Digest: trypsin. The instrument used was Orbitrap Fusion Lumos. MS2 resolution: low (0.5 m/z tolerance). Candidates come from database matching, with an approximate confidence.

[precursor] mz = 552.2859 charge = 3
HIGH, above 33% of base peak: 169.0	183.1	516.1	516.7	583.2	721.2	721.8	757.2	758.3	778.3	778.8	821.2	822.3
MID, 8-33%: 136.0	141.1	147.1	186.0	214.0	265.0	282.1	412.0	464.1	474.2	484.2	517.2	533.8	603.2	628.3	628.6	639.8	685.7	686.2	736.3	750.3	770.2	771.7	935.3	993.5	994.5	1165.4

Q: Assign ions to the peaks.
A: 147.1 is y1 +K, 736.3 is y7, 993.5 is y9 +EK, 628.6 is y11 2+ +YV, 685.7 is y12 2+ +D, 721.2 is y13 2+ +A, 778.3 is y14 2+ +N, 214.0 is b2 +VN, 282.1 is b5 2+ +ADY, 533.8 is b9 2+, 186.0 is a2, 136.0 is imm(Y), 994.5 is y9 iso1

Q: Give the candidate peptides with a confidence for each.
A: VNADYVEKFTNGAVK, 99%

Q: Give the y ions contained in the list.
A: y1, y7, y9, y11, y12, y13 and y14.

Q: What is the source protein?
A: ATP synthase subunit alpha (atpA, Q0K5M5), residues 304 to 318.

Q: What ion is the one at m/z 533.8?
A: The identity of the m/z 533.8 peak is b9 2+: the first 9 residues (VNADYVEKF), charge 2+.

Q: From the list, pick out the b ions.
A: b2, b5 and b9.